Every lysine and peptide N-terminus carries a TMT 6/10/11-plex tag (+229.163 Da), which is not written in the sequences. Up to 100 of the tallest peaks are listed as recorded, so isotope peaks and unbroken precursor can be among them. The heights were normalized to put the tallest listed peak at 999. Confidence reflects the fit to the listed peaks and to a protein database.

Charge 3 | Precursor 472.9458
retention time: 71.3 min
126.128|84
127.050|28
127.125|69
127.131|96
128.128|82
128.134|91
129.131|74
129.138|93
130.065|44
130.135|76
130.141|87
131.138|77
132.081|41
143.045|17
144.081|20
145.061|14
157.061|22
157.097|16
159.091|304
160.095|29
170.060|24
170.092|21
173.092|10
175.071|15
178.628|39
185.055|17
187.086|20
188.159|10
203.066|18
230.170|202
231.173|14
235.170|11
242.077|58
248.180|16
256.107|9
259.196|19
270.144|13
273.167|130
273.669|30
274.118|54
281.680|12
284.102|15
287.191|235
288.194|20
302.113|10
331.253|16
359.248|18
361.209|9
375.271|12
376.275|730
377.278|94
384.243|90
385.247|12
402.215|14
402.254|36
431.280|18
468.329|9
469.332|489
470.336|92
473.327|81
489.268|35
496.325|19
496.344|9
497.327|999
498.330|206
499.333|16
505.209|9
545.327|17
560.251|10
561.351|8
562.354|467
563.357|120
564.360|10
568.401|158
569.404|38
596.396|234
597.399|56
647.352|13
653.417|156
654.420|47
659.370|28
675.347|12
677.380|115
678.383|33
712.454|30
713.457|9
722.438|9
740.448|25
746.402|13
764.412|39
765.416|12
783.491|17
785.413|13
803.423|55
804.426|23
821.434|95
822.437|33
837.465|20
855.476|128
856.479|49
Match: GPLVGSDWK 0.99
Error: -1.6 ppm; Matched intensity: 90%; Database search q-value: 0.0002; Protein: Vibrator, isoform B (vib, A0A0B4KGG5); Organism: Drosophila melanogaster; Precursor neutral mass: 1415.816 Da; Stretches of unproven order: none
Peak labels: {"126.128": "tag reporter", "127.050": "int(GS-18)", "127.125": "tag reporter", "127.131": "tag reporter", "128.128": "tag reporter", "128.134": "tag reporter", "129.131": "tag reporter", "129.138": "tag reporter", "130.135": "tag reporter", "130.141": "tag reporter", "131.138": "tag reporter", "145.061": "int(GS)", "157.097": "int(VG)", "159.091": "imm W", "160.095": "imm W iso1", "175.071": "int(SD-28)", "185.055": "int(SD-18)", "203.066": "int(SD)", "230.170": "intact tag", "231.173": "intact tag iso1", "259.196": "a1", "273.167": "y2-17^2", "273.669": "y2-17^2 iso1", "274.118": "int(DW-28)", "281.680": "y2^2", "287.191": "b1", "288.194": "b1 iso1", "302.113": "int(DW)", "359.248": "y1-17", "376.275": "y1", "377.278": "y1 iso1", "384.243": "b2", "385.247": "b2 iso1", "402.215": "y5-18^2", "469.332": "a3", "470.336": "a3 iso1", "497.327": "b3", "498.330": "b3 iso1", "499.333": "b3 iso2", "545.327": "y2-17", "562.354": "y2", "563.357": "y2 iso1", "564.360": "y2 iso2", "568.401": "a4", "569.404": "a4 iso1", "596.396": "b4", "597.399": "b4 iso1", "653.417": "b5", "654.420": "b5 iso1", "659.370": "y3-18", "677.380": "y3", "678.383": "y3 iso1", "712.454": "a6", "713.457": "a6 iso1", "722.438": "b6-18", "740.448": "b6", "746.402": "y4-18", "764.412": "y4", "765.416": "y4 iso1", "803.423": "y5-18", "804.426": "y5-18 iso1", "821.434": "y5", "822.437": "y5 iso1", "837.465": "b7-18", "855.476": "b7", "856.479": "b7 iso1"}

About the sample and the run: Sample origin: Drosophila melanogaster. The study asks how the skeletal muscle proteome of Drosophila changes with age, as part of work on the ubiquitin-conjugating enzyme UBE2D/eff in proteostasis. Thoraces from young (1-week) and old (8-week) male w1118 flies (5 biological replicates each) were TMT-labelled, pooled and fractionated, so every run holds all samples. The digestion used trypsin. The instrument in this experiment was Orbitrap Fusion; ions were fragmented by HCD.